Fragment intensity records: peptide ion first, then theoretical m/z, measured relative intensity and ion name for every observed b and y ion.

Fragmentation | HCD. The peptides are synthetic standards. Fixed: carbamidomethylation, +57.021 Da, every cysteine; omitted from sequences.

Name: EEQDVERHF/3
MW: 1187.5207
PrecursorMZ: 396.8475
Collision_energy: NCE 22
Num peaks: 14
166.086 9 y1
230.127 3 y3++
259.092 3 b2
294.648 10 y4++
303.145 1 y2
344.182 35 y5++
401.696 100 y6++
459.246 4 y3
465.725 72 y7++
512.228 1 b8++
530.246 10 y8++
588.289 9 y4
687.357 3 y5
802.384 1 y6

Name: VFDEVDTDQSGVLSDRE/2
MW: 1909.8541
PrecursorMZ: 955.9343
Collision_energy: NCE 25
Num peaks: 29
247.144 32 b2
304.162 22 y2
362.171 49 b3
419.188 24 y3
491.214 99 b4
506.221 100 y4
590.282 36 b5
619.305 97 y5
705.309 19 b6
710.831 2 y13++
718.373 12 y6
775.394 45 y7
806.357 10 b7
832.866 4 y15++
862.427 52 y8
906.400 5 y16++
921.384 9 b8
990.485 35 y9
1049.442 9 b9
1105.512 44 y10
1136.474 6 b10
1193.496 6 b11
1206.560 39 y11
1292.564 9 b12
1321.587 90 y12
1405.648 3 b13
1420.655 24 y13
1549.698 6 y14
1664.725 11 y15

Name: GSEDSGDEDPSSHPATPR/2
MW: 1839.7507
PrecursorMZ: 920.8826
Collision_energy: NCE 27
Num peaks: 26
272.172 18 y2
373.219 9 y3
389.130 3 b4
444.257 2 y4
475.246 5 y9++
476.162 2 b5
541.309 66 y5
597.281 3 y11++
648.211 12 b7
678.368 16 y6
683.305 5 y13++
726.821 26 y14++
765.400 5 y7
777.253 6 b8
784.335 10 y15++
848.856 6 y16++
892.280 55 b9
949.485 100 y9
1064.512 14 y10
1076.365 2 b11
1163.397 5 b12
1193.555 10 y11
1300.456 31 b13
1365.603 2 y13
1468.546 5 b15
1569.594 4 b16

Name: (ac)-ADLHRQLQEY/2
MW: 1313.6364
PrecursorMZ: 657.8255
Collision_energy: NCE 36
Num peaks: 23
182.081 54 y1
229.082 27 b2
311.124 2 y2
318.167 7 b5++
342.166 5 b3
382.196 100 b6++
438.738 38 b7++
439.182 2 y3
479.225 17 b4
487.246 7 y7++
502.767 47 b8++
543.788 3 y8++
567.289 15 b9++
601.302 2 y9++
635.326 41 b5
763.385 32 b6
836.426 33 y6
876.469 32 b7
973.485 38 y7
1004.527 15 b8
1086.569 6 y8
1133.570 5 b9
1201.596 3 y9